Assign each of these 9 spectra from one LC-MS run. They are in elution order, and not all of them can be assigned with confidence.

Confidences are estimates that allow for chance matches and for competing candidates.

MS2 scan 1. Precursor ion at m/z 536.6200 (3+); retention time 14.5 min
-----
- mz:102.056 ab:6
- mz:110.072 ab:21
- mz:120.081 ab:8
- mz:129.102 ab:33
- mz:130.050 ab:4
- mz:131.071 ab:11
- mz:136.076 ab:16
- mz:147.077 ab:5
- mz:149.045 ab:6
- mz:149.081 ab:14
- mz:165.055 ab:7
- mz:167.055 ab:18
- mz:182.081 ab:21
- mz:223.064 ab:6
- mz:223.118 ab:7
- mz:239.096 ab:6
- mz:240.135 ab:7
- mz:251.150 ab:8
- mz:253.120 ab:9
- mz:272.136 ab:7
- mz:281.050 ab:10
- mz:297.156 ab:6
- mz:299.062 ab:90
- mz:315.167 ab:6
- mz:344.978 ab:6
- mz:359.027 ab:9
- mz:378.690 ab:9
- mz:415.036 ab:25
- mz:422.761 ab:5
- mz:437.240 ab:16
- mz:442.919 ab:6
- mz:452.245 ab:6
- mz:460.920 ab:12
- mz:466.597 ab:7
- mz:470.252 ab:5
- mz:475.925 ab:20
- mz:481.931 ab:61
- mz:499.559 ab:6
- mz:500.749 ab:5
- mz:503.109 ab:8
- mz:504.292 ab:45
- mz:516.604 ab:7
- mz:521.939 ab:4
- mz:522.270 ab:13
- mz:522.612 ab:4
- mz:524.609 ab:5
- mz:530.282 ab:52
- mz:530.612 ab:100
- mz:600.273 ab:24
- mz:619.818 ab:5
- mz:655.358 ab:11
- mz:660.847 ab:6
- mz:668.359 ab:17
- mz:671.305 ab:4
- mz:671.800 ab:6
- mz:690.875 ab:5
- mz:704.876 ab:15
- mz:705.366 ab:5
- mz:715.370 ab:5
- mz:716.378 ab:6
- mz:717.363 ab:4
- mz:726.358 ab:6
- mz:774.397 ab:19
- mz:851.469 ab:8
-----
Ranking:
#1 RDNVDRAKRSGVAY selected as M+1: fairly high, 90%
Theoretical neutral mass: 1605.8336 Da
Order taken from the database: R1-D2, N3-D5, A7-V12
Fragment matches: 136.076 Imm-Y, 182.081 y1, 253.120 y2, 272.136 b2, 315.167 int. SGVA, 378.690 b6(2+), 504.292 y9(2+), 530.282 prec-18(3+), 530.612 prec-17(3+), 600.273 b5, 619.818 b11-17(2+), 668.359 y12(2+), 704.876 b13-17(2+), 717.363 y13-17(2+), 851.469 y8

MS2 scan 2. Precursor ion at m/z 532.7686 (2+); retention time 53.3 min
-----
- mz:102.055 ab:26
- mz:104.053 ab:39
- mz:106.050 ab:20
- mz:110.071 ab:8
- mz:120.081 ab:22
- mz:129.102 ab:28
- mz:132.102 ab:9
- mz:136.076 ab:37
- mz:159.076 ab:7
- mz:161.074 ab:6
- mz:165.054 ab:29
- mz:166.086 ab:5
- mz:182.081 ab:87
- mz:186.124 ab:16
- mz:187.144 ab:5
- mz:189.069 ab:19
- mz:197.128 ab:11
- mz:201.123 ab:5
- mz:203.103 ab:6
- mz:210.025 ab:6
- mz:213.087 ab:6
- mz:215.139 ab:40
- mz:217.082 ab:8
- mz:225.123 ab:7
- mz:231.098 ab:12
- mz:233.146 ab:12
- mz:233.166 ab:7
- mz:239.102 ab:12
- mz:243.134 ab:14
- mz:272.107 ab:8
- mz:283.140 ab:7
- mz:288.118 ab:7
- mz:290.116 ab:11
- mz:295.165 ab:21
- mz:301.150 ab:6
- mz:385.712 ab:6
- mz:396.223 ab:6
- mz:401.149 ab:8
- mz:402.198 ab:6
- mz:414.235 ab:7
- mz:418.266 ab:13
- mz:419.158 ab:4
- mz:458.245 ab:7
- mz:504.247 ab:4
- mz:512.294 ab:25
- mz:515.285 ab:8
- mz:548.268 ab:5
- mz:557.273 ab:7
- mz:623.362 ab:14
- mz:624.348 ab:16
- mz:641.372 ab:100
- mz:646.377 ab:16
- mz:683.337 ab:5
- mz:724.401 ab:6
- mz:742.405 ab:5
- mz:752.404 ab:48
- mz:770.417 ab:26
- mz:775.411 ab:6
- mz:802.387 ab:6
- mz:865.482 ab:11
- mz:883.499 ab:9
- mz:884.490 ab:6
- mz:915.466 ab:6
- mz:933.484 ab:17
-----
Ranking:
#1 MGTELN(+0.98)GKTL: fairly high, 95%
Theoretical neutral mass: 1063.5220 Da
Order taken from the database: L5-N6, G7-K8
Fragment matches: 102.055 Imm-E, 104.053 Imm-M, 132.102 y1, 161.074 a2, 189.069 b2, 215.139 y2-18, 233.146 y2, 272.107 b3-18, 288.118 int. GTE, 290.116 b3, 301.150 int. N(+0.98)GK, 401.149 b4-18, 402.198 int. N(+0.98)GKT, 414.235 int. LN(+0.98)GK, 418.266 y4, 419.158 b4, 458.245 y9-18(2+), 515.285 y5-18, 646.377 y6, 775.411 y7, 915.466 y9-18, 933.484 y9

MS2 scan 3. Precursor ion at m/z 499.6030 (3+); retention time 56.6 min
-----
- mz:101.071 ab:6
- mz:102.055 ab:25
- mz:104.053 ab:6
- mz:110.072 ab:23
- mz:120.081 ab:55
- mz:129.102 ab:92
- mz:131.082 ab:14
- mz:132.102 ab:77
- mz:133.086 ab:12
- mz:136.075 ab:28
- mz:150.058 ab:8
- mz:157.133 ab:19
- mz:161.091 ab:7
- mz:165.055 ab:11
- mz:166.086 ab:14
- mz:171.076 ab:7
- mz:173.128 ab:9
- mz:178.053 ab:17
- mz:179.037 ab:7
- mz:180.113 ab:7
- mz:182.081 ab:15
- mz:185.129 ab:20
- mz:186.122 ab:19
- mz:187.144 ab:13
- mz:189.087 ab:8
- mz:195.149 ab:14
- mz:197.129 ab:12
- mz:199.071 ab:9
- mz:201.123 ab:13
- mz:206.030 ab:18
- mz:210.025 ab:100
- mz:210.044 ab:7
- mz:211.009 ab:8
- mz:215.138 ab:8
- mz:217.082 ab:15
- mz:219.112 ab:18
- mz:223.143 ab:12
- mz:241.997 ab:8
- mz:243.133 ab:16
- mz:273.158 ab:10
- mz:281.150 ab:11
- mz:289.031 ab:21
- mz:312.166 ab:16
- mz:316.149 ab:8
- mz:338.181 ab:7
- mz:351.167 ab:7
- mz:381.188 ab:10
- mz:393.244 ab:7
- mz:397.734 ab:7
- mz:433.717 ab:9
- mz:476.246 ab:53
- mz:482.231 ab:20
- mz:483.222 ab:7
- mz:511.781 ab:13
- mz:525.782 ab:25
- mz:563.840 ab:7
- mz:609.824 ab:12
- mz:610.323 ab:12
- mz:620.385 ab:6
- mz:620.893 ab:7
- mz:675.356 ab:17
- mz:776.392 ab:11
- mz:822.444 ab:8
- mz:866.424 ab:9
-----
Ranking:
#1 LASKEGHVEVVSEL: fairly high, 90%
Theoretical neutral mass: 1495.7882 Da
Peptide ends: one end was not made by the enzyme
Order taken from the database: L1-A2, S3-V8, V11-E13
Fragment matches: 102.055 Imm-E, 110.072 Imm-H, 132.102 y1, 157.133 a2, 185.129 b2, 243.133 y2-18, 316.149 int. VSE, 476.246 b9(2+), 525.782 b10(2+), 609.824 b12-18(2+), 610.323 b12-17(2+), 675.356 y6, 822.444 b8

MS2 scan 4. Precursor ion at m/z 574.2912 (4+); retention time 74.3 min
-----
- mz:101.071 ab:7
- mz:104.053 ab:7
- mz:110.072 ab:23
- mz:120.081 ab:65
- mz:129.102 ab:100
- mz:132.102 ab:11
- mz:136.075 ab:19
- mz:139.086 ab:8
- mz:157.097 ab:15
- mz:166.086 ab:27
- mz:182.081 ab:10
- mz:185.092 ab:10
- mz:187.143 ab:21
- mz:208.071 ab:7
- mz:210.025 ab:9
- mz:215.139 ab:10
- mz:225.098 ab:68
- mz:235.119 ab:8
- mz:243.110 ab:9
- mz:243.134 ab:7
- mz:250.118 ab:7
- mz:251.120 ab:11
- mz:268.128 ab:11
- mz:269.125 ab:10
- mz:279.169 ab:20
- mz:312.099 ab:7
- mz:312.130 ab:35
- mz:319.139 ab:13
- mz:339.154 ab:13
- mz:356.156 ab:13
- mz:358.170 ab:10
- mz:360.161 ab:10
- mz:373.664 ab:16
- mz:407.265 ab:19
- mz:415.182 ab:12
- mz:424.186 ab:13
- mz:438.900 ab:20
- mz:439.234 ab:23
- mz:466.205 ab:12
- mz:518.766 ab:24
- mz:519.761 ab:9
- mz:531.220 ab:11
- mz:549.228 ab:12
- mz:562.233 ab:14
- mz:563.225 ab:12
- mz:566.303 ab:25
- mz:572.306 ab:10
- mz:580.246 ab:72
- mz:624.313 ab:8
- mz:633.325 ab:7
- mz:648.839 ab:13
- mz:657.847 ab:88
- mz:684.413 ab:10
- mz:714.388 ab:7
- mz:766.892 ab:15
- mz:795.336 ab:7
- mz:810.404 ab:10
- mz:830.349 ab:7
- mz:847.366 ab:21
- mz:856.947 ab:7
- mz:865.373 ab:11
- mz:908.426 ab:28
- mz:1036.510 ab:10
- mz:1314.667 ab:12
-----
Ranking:
#1 SHSPGNPSTIPMKDHDAIKLF selected as M+2: high, 99%
Theoretical neutral mass: 2291.1369 Da
Order taken from the database: S1-H2, P4-G5, S8-T9, P11-I18
Fragment matches: 104.053 Imm-M, 110.072 Imm-H, 120.081 Imm-F, 157.097 int. SP-28, 166.086 y1, 185.092 int. SP, 187.143 int. TI-28, 215.139 int. TI, 225.098 b2, 269.125 int. PGN, 279.169 y2, 312.130 b3, 339.154 b7(2+), 356.156 int. SPGN, 373.664 b8-18(2+), 407.265 y3, 424.186 b9-18(2+), 438.900 y11(3+), 439.234 y11(3+) 13C, 466.205 b5, 562.233 b6-18, 563.225 b6-17, 580.246 b6, 648.839 y11-18(2+), 657.847 y11(2+), 714.388 y12(2+), 847.366 b9-18, 856.947 y15(2+), 865.373 b9

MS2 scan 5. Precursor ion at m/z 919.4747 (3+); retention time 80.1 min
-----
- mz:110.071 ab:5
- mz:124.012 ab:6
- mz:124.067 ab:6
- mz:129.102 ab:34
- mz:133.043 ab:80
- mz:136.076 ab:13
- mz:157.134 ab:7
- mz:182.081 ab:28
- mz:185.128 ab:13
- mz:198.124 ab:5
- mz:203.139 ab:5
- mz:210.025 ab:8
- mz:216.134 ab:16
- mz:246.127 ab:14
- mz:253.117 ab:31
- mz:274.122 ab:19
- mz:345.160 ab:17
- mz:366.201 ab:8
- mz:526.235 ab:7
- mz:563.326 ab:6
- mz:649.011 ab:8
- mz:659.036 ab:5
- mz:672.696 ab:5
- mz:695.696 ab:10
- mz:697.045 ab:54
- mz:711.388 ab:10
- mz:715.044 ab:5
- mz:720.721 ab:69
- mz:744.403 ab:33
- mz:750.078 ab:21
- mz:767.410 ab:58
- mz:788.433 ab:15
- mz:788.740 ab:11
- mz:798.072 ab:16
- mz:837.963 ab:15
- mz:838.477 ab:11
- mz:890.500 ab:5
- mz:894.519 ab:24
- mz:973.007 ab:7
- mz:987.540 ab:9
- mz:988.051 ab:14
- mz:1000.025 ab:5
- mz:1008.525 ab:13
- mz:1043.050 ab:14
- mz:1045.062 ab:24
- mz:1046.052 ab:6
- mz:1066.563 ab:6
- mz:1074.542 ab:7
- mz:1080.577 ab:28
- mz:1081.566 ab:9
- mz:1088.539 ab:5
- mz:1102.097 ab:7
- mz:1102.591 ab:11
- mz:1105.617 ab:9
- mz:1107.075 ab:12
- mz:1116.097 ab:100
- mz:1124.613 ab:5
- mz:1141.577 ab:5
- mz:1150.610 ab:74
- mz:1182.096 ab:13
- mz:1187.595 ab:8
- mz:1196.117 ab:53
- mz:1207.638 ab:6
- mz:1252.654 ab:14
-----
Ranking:
#1 SKPIHTTILNPHVHVIGEDAAC(+57.02)IAY: high, 99%
Theoretical neutral mass: 2755.4116 Da
Peptide ends: one end was not made by the enzyme
Order taken from the database: S1-K2, P3-H5, T6-N10, P11-H14, G17-E18
Fragment matches: 110.071 Imm-H, 133.043 Imm-C(cam), 136.076 Imm-Y, 182.081 y1, 198.124 b2-18, 216.134 b2, 253.117 y2, 345.160 int. AC(+57.02)I, 366.201 y3, 526.235 y4, 563.326 b5, 711.388 b13-17(2+), 788.433 b14(2+), 837.963 b15(2+), 894.519 b16(2+), 987.540 b18(2+), 1045.062 b19(2+), 1080.577 b20(2+), 1088.539 y20-18(2+), 1105.617 b10, 1107.075 b21-18(2+), 1116.097 b21(2+), 1187.595 b22-17(2+), 1196.117 b22(2+), 1252.654 b23(2+)

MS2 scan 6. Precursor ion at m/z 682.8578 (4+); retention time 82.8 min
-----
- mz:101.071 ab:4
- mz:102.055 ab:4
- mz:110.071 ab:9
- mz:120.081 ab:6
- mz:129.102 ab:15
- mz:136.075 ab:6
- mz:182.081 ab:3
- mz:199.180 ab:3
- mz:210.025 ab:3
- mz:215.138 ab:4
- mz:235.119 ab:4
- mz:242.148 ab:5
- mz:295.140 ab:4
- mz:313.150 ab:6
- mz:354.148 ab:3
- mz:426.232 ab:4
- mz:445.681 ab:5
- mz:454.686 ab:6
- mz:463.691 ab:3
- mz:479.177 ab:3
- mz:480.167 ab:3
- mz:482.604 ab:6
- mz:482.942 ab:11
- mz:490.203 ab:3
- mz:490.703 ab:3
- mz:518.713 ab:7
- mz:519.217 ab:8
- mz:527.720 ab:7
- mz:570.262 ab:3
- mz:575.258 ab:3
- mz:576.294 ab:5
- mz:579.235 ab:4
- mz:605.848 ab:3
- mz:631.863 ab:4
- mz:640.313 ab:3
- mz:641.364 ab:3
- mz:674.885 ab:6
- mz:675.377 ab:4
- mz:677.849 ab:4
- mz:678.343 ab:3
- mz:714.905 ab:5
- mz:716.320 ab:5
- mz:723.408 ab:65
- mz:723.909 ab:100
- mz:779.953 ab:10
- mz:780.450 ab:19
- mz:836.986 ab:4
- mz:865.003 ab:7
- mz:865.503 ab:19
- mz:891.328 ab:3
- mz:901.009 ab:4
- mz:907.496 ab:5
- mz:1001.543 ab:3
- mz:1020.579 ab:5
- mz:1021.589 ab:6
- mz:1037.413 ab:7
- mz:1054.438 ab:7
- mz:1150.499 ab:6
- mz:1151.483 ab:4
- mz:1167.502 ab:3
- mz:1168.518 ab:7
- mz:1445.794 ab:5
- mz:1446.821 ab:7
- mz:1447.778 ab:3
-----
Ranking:
#1 QAC(+57.02)HVEGGSAGLIPSQLLEEKRKAF selected as M+3: low, 60%
#2 QAC(+57.02)HVEGGSAGLIPSQ(+0.98)LLEEKRKAF selected as M+2: very low, 30%
Either deamidation, or the instrument picked a heavier isotope.
Fragment matches (top candidate): 101.071 a1, 102.055 Imm-E, 110.071 Imm-H, 120.081 Imm-F, 242.148 int. QL, 295.140 int. PSQ-18, 313.150 int. PSQ, 354.148 b6-18(2+), 426.232 int. IPSQ, 454.686 b9-18(2+), 463.691 b9(2+), 479.177 b4-18, 480.167 b4-17, 482.604 y12(3+), 482.942 y12(3+) 13C, 490.203 b10-18(2+), 490.703 b10-17(2+), 518.713 b11-18(2+), 519.217 b11-17(2+), 527.720 b11(2+), 575.258 b12-18(2+), 579.235 b5-17, 674.885 y11(2+), 677.849 prec-17(4+), 714.905 y12-17(2+), 723.408 y12(2+), 723.909 y12(2+) 13C, 779.953 y13(2+), 780.450 y13(2+) 13C, 865.003 y15(2+), 865.503 y15(2+) 13C, 907.496 y7, 1020.579 y8, 1021.589 y8 13C, 1037.413 b11-17, 1054.438 b11, 1150.499 b12-17, 1167.502 b12, 1445.794 y12

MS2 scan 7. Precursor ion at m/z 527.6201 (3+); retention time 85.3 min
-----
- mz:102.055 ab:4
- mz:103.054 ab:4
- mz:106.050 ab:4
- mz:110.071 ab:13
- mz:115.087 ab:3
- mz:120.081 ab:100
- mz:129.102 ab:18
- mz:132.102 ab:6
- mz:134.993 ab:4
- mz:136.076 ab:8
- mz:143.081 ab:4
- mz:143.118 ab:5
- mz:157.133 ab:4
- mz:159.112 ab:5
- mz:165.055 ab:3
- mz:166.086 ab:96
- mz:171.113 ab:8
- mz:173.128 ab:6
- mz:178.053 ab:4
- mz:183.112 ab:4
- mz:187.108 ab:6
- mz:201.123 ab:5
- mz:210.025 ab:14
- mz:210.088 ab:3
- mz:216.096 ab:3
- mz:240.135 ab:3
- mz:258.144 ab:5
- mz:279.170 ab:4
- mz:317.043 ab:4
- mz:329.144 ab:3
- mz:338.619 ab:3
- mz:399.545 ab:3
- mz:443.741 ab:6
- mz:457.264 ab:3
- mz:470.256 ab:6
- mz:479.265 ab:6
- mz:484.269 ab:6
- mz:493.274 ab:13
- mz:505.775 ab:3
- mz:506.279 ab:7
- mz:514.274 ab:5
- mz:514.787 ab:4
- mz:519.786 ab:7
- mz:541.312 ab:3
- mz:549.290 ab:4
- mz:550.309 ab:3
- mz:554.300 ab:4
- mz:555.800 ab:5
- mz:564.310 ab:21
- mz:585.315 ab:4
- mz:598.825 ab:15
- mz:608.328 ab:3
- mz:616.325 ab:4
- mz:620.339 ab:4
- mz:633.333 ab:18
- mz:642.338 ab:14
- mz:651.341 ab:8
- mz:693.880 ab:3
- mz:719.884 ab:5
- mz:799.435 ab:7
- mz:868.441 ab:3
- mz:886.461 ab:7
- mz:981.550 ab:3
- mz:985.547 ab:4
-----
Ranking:
#1 KRNETGLSVAASSLF selected as M+1: fairly high, 90%
Theoretical neutral mass: 1578.8366 Da
Order taken from the database: K1-L7
Fragment matches: 102.055 Imm-E, 115.087 int. AA-28, 120.081 Imm-F, 143.081 int. AA, 143.118 int. GL-28, 159.112 int. SV-28, 166.086 y1, 171.113 int. GL, 173.128 int. LS-28, 183.112 int. LS-18, 187.108 int. SV, 201.123 int. LS, 240.135 int. GLS-18, 258.144 int. GLS, 279.170 y2, 443.741 b8(2+), 484.269 b9-18(2+), 493.274 b9(2+), 519.786 b10-18(2+), 555.800 b11-17(2+), 564.310 b11(2+), 598.825 b12-18(2+), 642.338 b13-18(2+), 651.341 b13(2+), 799.435 b7, 886.461 b8, 985.547 b9

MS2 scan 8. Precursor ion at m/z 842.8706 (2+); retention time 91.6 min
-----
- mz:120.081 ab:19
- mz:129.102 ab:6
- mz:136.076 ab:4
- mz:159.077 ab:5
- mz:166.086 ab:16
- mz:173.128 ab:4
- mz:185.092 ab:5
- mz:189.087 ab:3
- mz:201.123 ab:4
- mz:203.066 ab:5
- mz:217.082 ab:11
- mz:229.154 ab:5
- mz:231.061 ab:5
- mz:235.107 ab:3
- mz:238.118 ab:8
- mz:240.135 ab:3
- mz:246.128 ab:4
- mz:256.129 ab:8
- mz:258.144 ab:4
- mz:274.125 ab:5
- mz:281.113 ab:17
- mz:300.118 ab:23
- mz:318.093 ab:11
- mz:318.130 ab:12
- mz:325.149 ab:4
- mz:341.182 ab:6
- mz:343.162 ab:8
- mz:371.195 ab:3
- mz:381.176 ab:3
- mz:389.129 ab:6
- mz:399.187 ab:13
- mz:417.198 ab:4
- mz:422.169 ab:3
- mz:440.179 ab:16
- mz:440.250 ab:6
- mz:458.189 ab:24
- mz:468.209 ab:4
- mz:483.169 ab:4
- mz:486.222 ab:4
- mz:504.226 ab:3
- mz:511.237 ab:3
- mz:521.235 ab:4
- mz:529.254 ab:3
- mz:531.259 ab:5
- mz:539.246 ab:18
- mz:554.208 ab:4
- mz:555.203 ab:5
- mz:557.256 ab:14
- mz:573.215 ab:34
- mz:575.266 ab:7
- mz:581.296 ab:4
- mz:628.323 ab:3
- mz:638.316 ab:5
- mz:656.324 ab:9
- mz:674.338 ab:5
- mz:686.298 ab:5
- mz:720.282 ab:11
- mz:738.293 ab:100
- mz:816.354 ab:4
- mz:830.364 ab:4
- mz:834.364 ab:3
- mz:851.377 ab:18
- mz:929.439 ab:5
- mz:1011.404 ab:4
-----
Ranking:
#1 SQ(+0.98)TVSAVC(+57.02)LPSASDDF: high, 98%
Theoretical neutral mass: 1683.7298 Da
Order taken from the database: S1-Q2, P10-S11, S13-D14
Fragment matches: 120.081 Imm-F, 159.077 int. SA, 166.086 y1, 173.128 int. TV-28, 185.092 int. PS, 189.087 a2, 201.123 int. TV, 203.066 int. SD, 217.082 b2, 231.061 int. DD, 238.118 int. PSA-18, 240.135 int. VSA-18, 256.129 int. PSA, 258.144 int. VSA, 281.113 y2, 300.118 b3-18, 318.093 int. SDD, 318.130 b3, 343.162 int. PSAS, 389.129 int. ASDD, 399.187 b4-18, 417.198 b4, 458.189 int. PSASD, 483.169 y4, 486.222 b5-18, 504.226 b5, 554.208 y5, 557.256 b6-18, 573.215 int. PSASDD, 575.266 b6, 656.324 b7-18, 674.338 b7, 720.282 y7-18, 738.293 y7, 816.354 b8-18, 834.364 b8, 851.377 y8, 929.439 b9-18, 1011.404 y9

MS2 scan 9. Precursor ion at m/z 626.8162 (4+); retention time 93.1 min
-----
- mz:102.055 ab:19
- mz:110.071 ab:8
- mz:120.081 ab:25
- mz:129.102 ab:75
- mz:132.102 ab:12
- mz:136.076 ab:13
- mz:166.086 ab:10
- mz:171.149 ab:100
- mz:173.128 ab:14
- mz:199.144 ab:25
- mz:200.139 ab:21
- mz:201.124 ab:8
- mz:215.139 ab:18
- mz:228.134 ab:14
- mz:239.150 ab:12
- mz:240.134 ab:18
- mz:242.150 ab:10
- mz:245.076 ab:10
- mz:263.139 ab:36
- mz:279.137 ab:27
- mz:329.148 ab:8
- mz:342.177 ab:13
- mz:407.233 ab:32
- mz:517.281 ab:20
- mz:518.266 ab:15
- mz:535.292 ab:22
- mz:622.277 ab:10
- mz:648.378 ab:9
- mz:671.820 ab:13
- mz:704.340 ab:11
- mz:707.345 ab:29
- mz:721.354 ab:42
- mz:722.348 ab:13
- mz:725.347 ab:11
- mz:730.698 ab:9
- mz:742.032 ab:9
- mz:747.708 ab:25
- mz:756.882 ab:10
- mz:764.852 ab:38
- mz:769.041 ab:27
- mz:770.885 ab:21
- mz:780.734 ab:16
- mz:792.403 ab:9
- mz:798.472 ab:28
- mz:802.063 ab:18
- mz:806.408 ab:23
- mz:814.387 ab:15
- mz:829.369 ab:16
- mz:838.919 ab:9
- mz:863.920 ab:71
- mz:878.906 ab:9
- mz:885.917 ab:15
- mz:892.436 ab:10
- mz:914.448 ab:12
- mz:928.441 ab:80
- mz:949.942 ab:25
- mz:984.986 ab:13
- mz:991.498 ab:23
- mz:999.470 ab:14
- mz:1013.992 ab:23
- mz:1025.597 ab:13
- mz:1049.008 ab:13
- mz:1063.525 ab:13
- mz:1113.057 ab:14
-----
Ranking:
#1 VVDSNDRERIQEVADELQKM(+15.99)L selected as M+1: high, 99%
Theoretical neutral mass: 2502.2384 Da
Order taken from the database: S4-E12
Fragment matches: 102.055 Imm-E, 132.102 y1, 171.149 a2, 199.144 b2, 215.139 y2-64, 242.150 int. IQ, 245.076 int. DE, 279.137 y2, 407.233 y3, 517.281 y4-18, 518.266 y4-17, 535.292 y4, 648.378 y5, 721.354 b12(2+), 730.698 y18(3+), 769.041 y19(3+), 770.885 b13(2+), 802.063 y20(3+), 806.408 b14(2+), 863.920 b15(2+), 892.436 y7, 928.441 b16(2+), 984.986 b17(2+), 1049.008 b18(2+), 1113.057 b19(2+)

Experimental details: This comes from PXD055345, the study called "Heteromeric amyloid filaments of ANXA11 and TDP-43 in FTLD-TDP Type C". The sample comes from Homo sapiens. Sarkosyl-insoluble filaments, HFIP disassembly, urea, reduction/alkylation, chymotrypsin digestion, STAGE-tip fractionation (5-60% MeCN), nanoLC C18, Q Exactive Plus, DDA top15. Conditions of this sample: material: prefrontal cortex, sarkosyl-insoluble filament extract; clinical group: FTLD-TDP type C; extract: sarkosyl-insoluble, chymotrypsin digest; fraction: 1. Digested with chymotrypsin. The instrument in this experiment was Q Exactive Plus; ions were fragmented by HCD.